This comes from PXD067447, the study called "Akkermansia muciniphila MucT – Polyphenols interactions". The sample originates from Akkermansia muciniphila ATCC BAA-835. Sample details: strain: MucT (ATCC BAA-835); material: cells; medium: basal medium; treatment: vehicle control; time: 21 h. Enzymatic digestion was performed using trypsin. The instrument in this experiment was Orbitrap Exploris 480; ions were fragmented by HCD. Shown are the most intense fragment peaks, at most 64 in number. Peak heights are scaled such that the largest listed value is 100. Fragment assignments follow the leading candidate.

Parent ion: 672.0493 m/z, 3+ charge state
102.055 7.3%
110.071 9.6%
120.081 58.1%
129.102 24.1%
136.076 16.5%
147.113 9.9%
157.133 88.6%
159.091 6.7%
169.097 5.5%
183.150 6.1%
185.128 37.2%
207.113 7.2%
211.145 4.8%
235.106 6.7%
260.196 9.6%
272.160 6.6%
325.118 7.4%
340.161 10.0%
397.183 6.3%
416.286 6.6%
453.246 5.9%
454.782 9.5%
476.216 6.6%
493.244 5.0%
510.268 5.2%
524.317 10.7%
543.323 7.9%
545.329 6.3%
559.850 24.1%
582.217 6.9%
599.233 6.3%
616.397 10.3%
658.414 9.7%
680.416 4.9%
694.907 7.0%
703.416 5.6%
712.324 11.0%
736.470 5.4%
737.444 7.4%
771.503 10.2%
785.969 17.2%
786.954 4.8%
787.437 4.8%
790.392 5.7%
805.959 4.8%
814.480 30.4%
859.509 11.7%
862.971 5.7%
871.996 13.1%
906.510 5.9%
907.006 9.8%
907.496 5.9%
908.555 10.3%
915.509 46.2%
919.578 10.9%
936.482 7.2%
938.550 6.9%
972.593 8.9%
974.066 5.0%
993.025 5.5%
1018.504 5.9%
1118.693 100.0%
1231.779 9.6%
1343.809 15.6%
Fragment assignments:
147.113: y1
260.196: y2
416.286: y4
545.329: y5
658.414: y6
771.503: y7
908.555: y8
454.782: y8++
1118.693: y10
559.850: y10++
1231.779: y11
616.397: y11++
680.416: y12++
737.444: y13++
785.969: y14++
814.480: y15++
871.996: y16++
915.509: y17++
185.128: b2
272.160: b3
129.102: y1-H2O
805.959: y15-NH3++
906.510: y17-H2O++
157.133: a2
183.150: internal IP-CO
211.145: internal IP
340.161: internal PNQ
397.183: internal GPNQ
453.246: internal PNQI
703.416: internal PLHLLE
102.055: imm(E)
110.071: imm(H)
907.006: y17-H2O++ isotope
Best hit: ALSDGPNQIPLHLLEGVLK
How sure: 0.99
Next best: none
Calculated mass: 2013.1259 Da
Precursor mass error: +0.1 ppm
Intensity explained: 67%
Neutral mass: 2013.126 Da